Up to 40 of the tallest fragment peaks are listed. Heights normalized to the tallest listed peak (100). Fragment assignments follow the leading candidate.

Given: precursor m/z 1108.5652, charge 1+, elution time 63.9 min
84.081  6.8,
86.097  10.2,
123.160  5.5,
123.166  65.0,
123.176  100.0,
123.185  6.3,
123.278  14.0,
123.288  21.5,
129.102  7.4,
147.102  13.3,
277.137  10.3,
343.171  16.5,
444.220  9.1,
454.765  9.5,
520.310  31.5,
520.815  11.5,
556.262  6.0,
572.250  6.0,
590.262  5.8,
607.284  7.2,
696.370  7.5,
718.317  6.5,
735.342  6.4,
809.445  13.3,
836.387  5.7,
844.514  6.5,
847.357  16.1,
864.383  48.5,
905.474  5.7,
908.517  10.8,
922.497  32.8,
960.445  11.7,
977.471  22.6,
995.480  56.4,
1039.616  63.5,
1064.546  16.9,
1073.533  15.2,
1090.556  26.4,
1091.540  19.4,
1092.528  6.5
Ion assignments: 86.097 = immonium L/I | 343.171 = b3 | 444.220 = b4 | 590.262 = b5-NH3 | 607.284 = b5 | 718.317 = b6-NH3 | 735.342 = b6 | 836.387 = a7 | 847.357 = b7-NH3 | 864.383 = b7 | 905.474 = y7-NH3 | 922.497 = y7 | 960.445 = b8-NH3 | 977.471 = b8 | 1090.556 = precursor-H2O | 1091.540 = precursor-NH3
ID: GERTYQELL
Confidence: secure
Modified residues: none; Formula: C48H77N13O17; Measured neutral mass: 1107.558 Da; Order not shown by the fragments: G1-E2

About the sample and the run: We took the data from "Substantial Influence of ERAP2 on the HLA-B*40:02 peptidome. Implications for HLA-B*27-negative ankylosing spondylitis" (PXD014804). Source organism: Homo sapiens. Recorded for this sample: strain: HMy2.C1R transfected with HLA-B*40:02; material: B lymphoblastoid cells; extract: HLA class I-bound peptides (W6/32 immunoaffinity, acid elution). The peptides under study were measured in the absence of a protease digestion step. Tandem mass spectra were obtained on Q Exactive by means of HCD fragmentation.